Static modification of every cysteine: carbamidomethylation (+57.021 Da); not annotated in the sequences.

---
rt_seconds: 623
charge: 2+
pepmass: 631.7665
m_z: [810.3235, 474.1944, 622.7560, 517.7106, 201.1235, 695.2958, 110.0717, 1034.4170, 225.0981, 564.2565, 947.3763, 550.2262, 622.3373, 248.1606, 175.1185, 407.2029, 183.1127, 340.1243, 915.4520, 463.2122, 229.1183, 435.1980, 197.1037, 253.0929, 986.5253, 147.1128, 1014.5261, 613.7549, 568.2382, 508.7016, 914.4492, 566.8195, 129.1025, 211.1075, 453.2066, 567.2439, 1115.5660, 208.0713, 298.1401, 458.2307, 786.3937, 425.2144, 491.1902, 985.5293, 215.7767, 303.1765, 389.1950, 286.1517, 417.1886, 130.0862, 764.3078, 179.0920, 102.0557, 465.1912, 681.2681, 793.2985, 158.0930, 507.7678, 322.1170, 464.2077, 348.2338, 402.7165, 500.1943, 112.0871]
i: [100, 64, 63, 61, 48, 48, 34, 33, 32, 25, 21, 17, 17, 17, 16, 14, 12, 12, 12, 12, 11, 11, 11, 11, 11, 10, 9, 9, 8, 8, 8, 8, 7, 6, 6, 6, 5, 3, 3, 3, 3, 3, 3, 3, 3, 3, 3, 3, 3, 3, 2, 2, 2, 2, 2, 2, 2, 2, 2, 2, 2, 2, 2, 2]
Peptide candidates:
- EVSHDMTCQR | 0.99
Formula: C48H79N17O19S2; Precursor mass error: +0.4 ppm; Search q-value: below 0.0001; Neutral mass: 1261.518 Da; Order not fixed by the main ion series: none
Explained peaks:
175.1185: y1
303.1765: y2
463.2122: y3
564.2565: y4
695.2958: y5
810.3235: y6
947.3763: y7
474.1944: y7^2
1034.4170: y8
517.7106: y8^2
567.2439: y9^2
229.1183: b2
453.2066: b4
568.2382: b5
158.0930: y1-NH3
286.1517: y2-NH3
793.2985: y6-NH3
465.1912: y7-H2O^2
508.7016: y8-H2O^2
211.1075: b2-H2O
298.1401: b3-H2O
435.1980: b4-H2O
550.2262: b5-H2O
681.2681: b6-H2O
102.0557: a1
201.1235: a2
425.2144: a4
622.7560: prec-H2O^2
197.1037: internal SH-CO
225.0981: internal SH
253.0929: internal HD
322.1170: internal SHD-H2O
340.1243: internal SHD
110.0717: imm H
112.0871: imm R-NH3

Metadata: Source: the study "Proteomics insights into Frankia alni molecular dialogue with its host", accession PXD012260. The sample was obtained from Frankia alni ACN14a. The sample: strain: ACN14a. The digesting enzyme was trypsin. MS used: Q Exactive.